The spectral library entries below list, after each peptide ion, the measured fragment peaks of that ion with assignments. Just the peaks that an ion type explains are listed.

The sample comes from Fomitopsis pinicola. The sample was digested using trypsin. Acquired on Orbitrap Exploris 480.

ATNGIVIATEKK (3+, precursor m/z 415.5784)
[129.10, 1.000] = y1-18
[689.42, 0.990] = y6
[576.34, 0.684] = y5
[145.10, 0.672] = a2
[788.48, 0.638] = y7
[505.30, 0.551] = y4
[147.11, 0.529] = y1
[173.09, 0.394] = b2
[275.21, 0.366] = y2
[285.15, 0.311] = internal NGI
[130.09, 0.231] = y1-17
[558.32, 0.141] = y5-18
[538.30, 0.128] = b6-18
[257.20, 0.110] = y2-18
[671.41, 0.109] = y6-18
[345.21, 0.104] = y6^2
[273.12, 0.099] = internal TNG
[155.08, 0.093] = b2-18
Assignment confidence: confident